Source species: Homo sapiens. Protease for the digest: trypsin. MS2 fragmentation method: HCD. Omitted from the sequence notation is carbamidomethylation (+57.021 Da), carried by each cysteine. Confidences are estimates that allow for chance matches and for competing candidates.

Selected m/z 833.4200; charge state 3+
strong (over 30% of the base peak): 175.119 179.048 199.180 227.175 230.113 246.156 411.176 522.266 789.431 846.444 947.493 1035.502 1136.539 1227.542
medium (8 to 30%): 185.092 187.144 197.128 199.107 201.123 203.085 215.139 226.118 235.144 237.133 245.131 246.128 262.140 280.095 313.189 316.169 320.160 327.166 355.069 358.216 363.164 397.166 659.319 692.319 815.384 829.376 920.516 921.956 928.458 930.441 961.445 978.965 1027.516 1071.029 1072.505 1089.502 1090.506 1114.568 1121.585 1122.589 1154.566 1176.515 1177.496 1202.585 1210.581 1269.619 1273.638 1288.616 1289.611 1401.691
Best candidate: ILMAIDSELVDRDVVHTSEEAR
Reliability: 90%
Elemental formula: C105H176N30O38S
Precursor error: -4.0 ppm
Explained intensity: 32%
Bond coverage: 9 of 21
From protein: Exportin-T (XPOT, O43592)
Position in protein: 145-166
Taxon: Homo sapiens
Peak assignments: b2 at 227.175 | a2 at 199.180 | y20^2+ at 1136.539 | y1 at 175.119 | y18^2+ at 1035.502 | y2 at 246.156 | y17^2+ at 978.965 | y19^2+ at 1071.029 | b3 at 358.216 | y9 at 1027.516 | y7 at 829.376 | y6 at 692.319 | internal LMA at 316.169